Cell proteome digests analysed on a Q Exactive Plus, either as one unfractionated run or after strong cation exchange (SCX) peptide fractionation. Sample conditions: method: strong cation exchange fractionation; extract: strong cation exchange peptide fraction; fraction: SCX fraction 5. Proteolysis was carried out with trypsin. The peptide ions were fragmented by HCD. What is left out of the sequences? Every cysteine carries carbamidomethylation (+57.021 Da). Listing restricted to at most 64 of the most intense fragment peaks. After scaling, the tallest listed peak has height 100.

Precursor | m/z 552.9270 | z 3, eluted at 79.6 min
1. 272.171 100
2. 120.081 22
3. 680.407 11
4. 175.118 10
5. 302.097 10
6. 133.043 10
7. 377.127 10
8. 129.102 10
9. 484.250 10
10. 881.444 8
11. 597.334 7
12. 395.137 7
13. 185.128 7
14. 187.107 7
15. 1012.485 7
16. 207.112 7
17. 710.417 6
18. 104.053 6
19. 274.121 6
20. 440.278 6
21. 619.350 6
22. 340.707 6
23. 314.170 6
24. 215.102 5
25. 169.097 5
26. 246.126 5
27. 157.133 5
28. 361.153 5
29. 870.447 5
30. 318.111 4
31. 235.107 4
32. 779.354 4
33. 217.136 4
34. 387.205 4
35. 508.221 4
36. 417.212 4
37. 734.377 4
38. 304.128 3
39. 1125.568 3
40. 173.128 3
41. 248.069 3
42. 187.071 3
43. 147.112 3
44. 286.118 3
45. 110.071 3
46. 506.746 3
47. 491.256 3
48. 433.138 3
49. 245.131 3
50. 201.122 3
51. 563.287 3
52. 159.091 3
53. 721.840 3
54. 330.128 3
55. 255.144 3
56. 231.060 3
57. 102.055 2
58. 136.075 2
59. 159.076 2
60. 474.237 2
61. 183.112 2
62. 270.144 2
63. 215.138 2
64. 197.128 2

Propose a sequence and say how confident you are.
- VDDAMLMFDKTTNR (confidence 0.99)

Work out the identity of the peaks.
imm M	104.053
imm F	120.081
y1	175.118
a2	187.107
b2	215.102
internal DDA	302.097
internal DAM	318.111
b3	330.128
internal DDAM	433.138
y4	491.256
y8²⁺	506.746
y9²⁺	563.287
y5	619.350
y12²⁺	721.840
y6	734.377
y13²⁺	779.354
y7	881.444
y8	1012.485
y9	1125.568
Further peaks fit a co-eluting peptide: FSCLLPDPR, charge 2, m/z 552.78; its peaks: b2 235.107, y2 272.171, b3 395.137, y4 484.250, b4 508.221, y5 597.334, y6 710.417, y7 870.447